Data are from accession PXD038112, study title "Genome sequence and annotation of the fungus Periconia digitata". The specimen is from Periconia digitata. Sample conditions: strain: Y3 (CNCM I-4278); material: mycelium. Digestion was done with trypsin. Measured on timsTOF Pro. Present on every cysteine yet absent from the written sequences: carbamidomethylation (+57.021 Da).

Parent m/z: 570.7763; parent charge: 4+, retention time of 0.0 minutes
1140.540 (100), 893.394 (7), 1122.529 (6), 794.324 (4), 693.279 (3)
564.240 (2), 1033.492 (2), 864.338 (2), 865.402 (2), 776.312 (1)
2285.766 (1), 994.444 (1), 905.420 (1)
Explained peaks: none made
First choice: unidentified
Neutral mass: 2279.076 Da